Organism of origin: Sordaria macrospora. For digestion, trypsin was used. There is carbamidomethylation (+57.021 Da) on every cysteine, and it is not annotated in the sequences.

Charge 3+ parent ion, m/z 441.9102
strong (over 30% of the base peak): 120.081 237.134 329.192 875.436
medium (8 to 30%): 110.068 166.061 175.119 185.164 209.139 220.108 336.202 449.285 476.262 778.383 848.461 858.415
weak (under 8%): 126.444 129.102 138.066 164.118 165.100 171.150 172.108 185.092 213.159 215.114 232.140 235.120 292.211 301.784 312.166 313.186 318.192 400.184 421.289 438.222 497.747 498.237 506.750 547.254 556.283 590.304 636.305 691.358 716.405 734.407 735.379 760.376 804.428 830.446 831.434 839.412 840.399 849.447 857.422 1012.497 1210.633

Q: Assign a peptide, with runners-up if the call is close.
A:
1. IVVHPSTNFPGR [secure]

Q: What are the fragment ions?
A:
120.081 immonium F
165.100 y3(2+)
175.119 y1
185.092 internal PS
185.164 a2
209.139 internal VH-28
213.159 b2
215.114 y2-17
232.140 y2
235.120 internal HP
237.134 internal VH
312.166 y3-17
329.192 y3
336.202 internal VVH
400.184 internal PSTN
421.289 a4
438.222 y8(2+)
449.285 b4
476.262 y4
497.747 y9-18(2+)
498.237 y9-17(2+)
506.750 y9(2+)
547.254 internal PSTNF
556.283 y10(2+)
590.304 y5
691.358 y6
716.405 b7-18
760.376 y7-18
778.383 y7
830.446 b8-18
831.434 b8-17
848.461 b8
857.422 y8-18
858.415 y8-17
875.436 y8
1012.497 y9
1210.633 y11

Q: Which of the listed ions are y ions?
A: y1, y2, y3, y4, y5, y6, y7, y8, y9, y10 and y11.

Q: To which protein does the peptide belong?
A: Mediator of RNA polymerase II transcription subunit 8 (MED8, A0A8S9A049), residues 79 to 90.